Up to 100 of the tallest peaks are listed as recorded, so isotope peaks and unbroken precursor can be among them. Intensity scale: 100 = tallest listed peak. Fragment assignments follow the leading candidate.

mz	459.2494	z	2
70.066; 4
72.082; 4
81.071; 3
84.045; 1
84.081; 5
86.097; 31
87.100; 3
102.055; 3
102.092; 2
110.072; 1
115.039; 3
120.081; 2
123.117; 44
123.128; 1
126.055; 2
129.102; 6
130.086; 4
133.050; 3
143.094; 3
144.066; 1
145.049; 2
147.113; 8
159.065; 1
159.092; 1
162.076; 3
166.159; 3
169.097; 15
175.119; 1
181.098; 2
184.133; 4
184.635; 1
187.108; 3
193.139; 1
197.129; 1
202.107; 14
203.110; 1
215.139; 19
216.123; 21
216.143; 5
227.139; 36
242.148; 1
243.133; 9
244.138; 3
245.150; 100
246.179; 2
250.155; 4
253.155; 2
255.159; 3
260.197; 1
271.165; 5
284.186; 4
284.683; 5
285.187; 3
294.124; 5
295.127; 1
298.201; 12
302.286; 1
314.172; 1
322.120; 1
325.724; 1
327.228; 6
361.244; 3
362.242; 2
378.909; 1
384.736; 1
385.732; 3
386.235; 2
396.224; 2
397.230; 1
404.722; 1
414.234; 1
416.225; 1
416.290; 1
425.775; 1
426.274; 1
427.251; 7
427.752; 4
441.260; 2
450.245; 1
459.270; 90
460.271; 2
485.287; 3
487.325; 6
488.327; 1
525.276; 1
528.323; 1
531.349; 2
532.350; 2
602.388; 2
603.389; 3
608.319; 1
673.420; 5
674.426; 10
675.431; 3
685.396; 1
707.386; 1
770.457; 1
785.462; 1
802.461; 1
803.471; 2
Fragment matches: 147.113 y1; 246.179 y2; 416.290 y4; 487.325 y5; 770.457 y7; 385.732 y7²⁺; 129.102 y1-H2O; 130.086 y1-NH3; 181.098 b2-CH4SO; 608.319 b6-CH4SO; 707.386 b7-CH4SO; 427.251 precursor-CH4SO²⁺; 450.245 precursor-H2O²⁺; 70.066 imm. P; 72.082 imm. V; 84.081 imm. K-NH3; 86.097 imm. L/I; 159.092 imm. W; 87.100 imm. L/I isotope; 386.235 y7²⁺ isotope; 427.752 precursor-CH4SO²⁺ isotope; 488.327 y5 isotope
Peptide call: M(ox)PWAGLVK
Confidence in the match: probable, 90%
Mods: oxidation on M1 | Chemical formula: C43H68N10O10S | Explained intensity: 16% | Protein's organism: Ectocarpus siliculosus | Neutral mass: 916.484 Da
Probable second peptide in the scan: LEAAGLTLK/2 at m/z 458.28, with 243.133 b2; 260.197 y2; 314.172 b3; 361.244 y3; 531.349 y5; 602.388 y6

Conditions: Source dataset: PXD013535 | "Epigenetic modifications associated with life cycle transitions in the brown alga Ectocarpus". Sample: Ectocarpus siliculosus. Recorded for this sample: strain: Ec32; material: histones from isolated nuclei; extract: acid-extracted histones, SDS-PAGE gel band, protease digest. Digest: trypsin. Run on Q Exactive HF-X, fragmented with HCD.